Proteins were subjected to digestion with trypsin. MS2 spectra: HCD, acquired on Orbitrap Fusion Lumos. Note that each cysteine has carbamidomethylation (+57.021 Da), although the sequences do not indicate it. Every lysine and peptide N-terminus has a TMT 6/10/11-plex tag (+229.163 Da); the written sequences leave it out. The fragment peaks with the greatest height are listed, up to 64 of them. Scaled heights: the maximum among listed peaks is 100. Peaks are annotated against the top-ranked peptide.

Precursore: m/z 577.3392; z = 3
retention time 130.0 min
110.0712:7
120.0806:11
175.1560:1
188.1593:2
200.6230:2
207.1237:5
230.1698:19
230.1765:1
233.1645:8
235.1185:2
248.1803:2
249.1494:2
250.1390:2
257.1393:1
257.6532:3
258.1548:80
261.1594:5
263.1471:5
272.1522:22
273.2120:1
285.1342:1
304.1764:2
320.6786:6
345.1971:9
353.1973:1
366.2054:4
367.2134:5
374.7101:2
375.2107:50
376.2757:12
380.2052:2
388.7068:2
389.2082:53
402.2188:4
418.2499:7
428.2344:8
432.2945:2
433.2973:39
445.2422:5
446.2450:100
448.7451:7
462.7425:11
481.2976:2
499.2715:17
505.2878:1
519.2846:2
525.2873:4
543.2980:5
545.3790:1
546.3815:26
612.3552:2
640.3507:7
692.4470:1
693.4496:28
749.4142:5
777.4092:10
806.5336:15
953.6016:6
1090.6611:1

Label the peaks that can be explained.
{"110.0712": "H immonium", "120.0806": "F immonium", "207.1237": "internal PH-28", "230.1698": "intact tag", "233.1645": "internal FL-28", "235.1185": "internal PH", "257.1393": "internal HF-28", "261.1594": "internal FL", "285.1342": "internal HF", "345.1971": "b1", "376.2757": "y1", "380.2052": "b5-18^2+", "389.2082": "b5^2+", "418.2499": "a2", "428.2344": "b2-18", "433.2973": "y2", "446.2450": "b2", "462.7425": "b6^2+", "519.2846": "b7^2+", "525.2873": "b3-18", "543.2980": "b3", "546.3815": "y3", "612.3552": "a4", "640.3507": "b4", "693.4496": "y4", "749.4142": "a5", "777.4092": "b5", "806.5336": "y5", "953.6016": "y6", "1090.6611": "y7"}

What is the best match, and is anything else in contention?
  DTPPHFLFLGK (confidence 99%)